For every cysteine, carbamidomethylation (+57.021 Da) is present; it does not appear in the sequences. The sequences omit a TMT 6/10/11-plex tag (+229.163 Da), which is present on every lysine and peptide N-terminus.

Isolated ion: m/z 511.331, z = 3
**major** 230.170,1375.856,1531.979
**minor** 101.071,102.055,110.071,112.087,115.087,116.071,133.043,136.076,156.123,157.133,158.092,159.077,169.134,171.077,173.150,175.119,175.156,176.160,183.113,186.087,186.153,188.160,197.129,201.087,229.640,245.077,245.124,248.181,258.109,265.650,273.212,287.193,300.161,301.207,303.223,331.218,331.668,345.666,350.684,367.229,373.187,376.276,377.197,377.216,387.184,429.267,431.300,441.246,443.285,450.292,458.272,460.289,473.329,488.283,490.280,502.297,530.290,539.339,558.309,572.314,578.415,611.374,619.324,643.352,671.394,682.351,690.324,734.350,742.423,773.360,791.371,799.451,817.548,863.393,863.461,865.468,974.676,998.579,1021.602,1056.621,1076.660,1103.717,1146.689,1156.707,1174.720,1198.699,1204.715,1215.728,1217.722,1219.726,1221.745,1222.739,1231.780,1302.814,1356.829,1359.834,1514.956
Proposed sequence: AQEIQKK 90%
Modified residues: only the fixed ones
Chemical formula: C60[13C]12H125N14[15N]3O18
Theoretical neutral mass: 1530.9702 Da
Bond coverage: 6 of 6
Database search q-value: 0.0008
Source protein: Nesprin-2 (SYNE2, Q8WXH0)
Residues: 3716-3722
Residues the ladder does not order: none
Annotated peaks: Q immonium at 101.071 | E immonium at 102.055 | cleaved tag at 230.170 | a1 at 273.212 | b1 at 301.207 | y1 at 376.276 | b2 at 429.267 | y3^2 at 431.300 | b3 at 558.309 | b4 at 671.394 | b5 at 799.451 | y4 at 974.676 | y5 at 1103.717 | b6 at 1156.707 | y6 at 1231.780 | parent at 1531.979

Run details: This sample is of Homo sapiens origin. The protease used was trypsin. Analysis was carried out on Q Exactive HF-X. Fragments with a clear isotope pattern were recalculated as singly charged ions.